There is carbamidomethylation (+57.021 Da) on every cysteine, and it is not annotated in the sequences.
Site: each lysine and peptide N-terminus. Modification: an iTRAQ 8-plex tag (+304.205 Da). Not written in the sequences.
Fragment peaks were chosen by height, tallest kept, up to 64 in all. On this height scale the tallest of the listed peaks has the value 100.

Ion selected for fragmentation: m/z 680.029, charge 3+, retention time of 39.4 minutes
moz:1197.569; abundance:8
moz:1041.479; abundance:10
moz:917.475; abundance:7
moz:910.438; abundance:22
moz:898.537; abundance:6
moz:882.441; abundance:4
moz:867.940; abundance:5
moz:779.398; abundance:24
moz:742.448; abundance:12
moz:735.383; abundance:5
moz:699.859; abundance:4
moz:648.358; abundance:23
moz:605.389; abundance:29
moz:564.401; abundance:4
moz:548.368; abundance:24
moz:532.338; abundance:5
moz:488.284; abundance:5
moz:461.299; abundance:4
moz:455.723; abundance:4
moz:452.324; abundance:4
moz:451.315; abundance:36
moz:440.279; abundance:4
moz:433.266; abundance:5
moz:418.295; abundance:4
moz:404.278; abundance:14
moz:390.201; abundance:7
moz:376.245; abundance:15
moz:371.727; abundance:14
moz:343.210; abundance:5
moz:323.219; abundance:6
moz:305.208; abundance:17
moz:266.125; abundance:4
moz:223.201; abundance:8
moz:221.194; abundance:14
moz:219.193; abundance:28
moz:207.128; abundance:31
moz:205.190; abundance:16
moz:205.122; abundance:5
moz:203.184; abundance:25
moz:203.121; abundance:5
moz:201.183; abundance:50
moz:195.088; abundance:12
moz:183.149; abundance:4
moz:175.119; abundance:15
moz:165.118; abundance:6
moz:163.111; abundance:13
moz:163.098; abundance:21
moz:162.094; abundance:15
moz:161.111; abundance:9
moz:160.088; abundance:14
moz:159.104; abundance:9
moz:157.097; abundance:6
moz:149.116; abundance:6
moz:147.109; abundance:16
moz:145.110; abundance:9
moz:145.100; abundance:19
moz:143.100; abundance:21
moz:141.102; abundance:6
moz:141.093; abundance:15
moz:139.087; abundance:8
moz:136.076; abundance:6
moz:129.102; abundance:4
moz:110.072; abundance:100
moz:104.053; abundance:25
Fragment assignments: {"110.072": "H immonium", "451.315": "y(1)", "605.389": "y(3)", "104.053": "M immonium", "548.368": "y(2)", "779.398": "b(5)", "648.358": "b(4)", "910.438": "b(6)", "305.208": "cleaved tag", "376.245": "b(1)", "371.727": "y(4)^2", "742.448": "y(4)", "1041.479": "b(7)", "1197.569": "b(9)", "898.537": "y(6)", "433.266": "b(2)", "882.441": "a(6)"}
Best candidate: AGTNMMMVGVHGPK
Match confidence: very high
Other candidates: none
Modifications: only the fixed ones | Chemical formula: C73[13C]14H148N24[15N]2O23S3 | Calculated mass: 2037.0783 Da | Cleavages seen: 12 of 13 | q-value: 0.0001 | From protein: Filamin-C (FLNC, Q14315) | Organism: Homo sapiens | Measured neutral mass: 2037.065 Da | Order taken from the database: T3-N4

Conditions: The sample originates from Homo sapiens. Sample conditions: material: uterosacral ligament connective tissue. Digestion protease: trypsin. Recorded on Q Exactive.